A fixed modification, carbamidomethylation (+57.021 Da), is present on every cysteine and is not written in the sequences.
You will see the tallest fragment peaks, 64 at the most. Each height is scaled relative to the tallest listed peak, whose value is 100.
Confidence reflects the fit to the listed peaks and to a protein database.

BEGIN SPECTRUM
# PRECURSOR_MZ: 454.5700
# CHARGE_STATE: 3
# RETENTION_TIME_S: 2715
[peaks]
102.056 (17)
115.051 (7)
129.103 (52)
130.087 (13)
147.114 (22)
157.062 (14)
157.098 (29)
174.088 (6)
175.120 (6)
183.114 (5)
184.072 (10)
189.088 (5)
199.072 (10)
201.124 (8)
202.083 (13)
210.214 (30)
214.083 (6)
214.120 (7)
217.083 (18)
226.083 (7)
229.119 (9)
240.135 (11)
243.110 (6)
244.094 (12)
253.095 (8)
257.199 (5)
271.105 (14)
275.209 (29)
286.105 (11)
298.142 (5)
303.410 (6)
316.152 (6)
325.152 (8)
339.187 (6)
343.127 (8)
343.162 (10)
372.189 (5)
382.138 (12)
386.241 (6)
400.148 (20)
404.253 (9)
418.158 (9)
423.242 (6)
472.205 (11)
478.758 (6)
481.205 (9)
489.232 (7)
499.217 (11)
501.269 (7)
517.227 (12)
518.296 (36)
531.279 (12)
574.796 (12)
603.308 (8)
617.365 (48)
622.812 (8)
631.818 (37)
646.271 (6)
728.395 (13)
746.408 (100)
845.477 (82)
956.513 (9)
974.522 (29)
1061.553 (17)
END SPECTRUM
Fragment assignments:
y1 +K	147.114
y2 +K	275.209
y3 +E	404.253
y4 +N	518.296
y5 +V	617.365
y6 +E	746.408
y7 +V	845.477
y7(2+)	423.242
y8 +E	974.522
y9 +S	1061.553
y9(2+)	531.279
y10(2+) +S	574.796
y11(2+) +G	603.308
y12(2+) +G	631.818
b2 +VG	157.098
b3 +G	214.120
b6 +SSE	517.227
y1-NH3	130.087
y2-H2O	257.199
y3-H2O	386.241
y4-NH3	501.269
y6-H2O	728.395
y8-H2O	956.513
y8-H2O(2+)	478.758
y12-H2O(2+)	622.812
b6-H2O	499.217
a2	129.103
a6	489.232
internal GG	115.051
internal GGS-H2O	184.072
internal SE-CO	189.088
internal SE-H2O	199.072
internal EV-CO	201.124
internal GGS	202.083
internal SE	217.083
internal NE-H2O	226.083
internal EV	229.119
internal NE	244.094
internal SEV-H2O	298.142
internal SEV	316.152
internal EVN-H2O	325.152
internal EVN	343.162
internal NEK	372.189
internal EVNE	472.205
imm. E	102.056
Proposed sequence: VGGSSEVEVNEKK
Posterior probability: 99%
Alternative assignments: none close
Mods: none
Molecular formula: C56H96N16O23
Calculated monoisotopic mass: 1360.6834 Da
Mass error: +3.5 ppm
Backbone bonds with an ion: 12 of 12
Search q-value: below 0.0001
Measured neutral mass: 1360.688 Da

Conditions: The sample was prepared from Drosophila melanogaster. The proteins were cleaved with trypsin. The method of fragmentation was HCD.